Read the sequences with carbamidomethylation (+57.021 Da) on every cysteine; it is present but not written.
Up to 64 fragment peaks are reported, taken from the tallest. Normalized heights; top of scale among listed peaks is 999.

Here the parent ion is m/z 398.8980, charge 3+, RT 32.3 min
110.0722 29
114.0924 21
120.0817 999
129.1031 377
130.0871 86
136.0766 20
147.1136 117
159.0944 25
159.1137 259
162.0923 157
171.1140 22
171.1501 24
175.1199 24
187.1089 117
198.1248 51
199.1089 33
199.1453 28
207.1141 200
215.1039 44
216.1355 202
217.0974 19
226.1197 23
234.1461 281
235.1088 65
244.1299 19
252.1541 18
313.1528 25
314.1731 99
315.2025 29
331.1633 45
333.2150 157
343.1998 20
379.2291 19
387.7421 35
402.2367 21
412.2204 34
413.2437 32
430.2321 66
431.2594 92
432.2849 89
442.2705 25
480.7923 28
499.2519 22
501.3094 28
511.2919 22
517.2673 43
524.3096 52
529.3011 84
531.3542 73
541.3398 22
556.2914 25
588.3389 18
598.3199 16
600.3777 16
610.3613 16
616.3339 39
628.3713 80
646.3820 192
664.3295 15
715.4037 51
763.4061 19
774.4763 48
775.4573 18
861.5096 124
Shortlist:
1. FSVSKDVVVSK | 99%
Modifications: none
Molecular formula: C54H91N13O17
Precursor mass error: +5.5 ppm
Explained intensity: 83%
Backbone bonds with an ion: 10 of 10
Order not fixed by the main ion series: none
Fragment annotation:
- 120.0817: F immonium
- 129.1031: y1-H2O
- 130.0871: y1-NH3
- 147.1136: y1
- 159.1137: int(SV-CO)
- 171.1501: int(VV-CO)
- 187.1089: int(SV)
- 199.1453: int(VV)
- 207.1141: a2
- 215.1039: int(DV)
- 216.1355: y2-H2O
- 217.0974: b2-H2O
- 234.1461: y2
- 235.1088: b2
- 244.1299: int(KD)
- 313.1528: int(SKD-H2O)
- 314.1731: int(DVV)
- 315.2025: y3-H2O
- 331.1633: int(SKD)
- 333.2150: y3
- 343.1998: int(KDV)
- 379.2291: y7-NH3++
- 387.7421: y7++
- 402.2367: int(SVSK)
- 413.2437: int(DVVV)
- 430.2321: int(VSKD)
- 431.2594: y8++
- 432.2849: y4
- 442.2705: int(KDVV)
- 480.7923: y9++
- 524.3096: y10++
- 531.3542: y5
- 628.3713: y6-H2O
- 646.3820: y6
- 664.3295: b6
- 763.4061: b7
- 774.4763: y7
- 861.5096: y8

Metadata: Taxonomy: Homo sapiens. Enzymatic digestion was performed using trypsin. For these spectra the fragmentation method was HCD.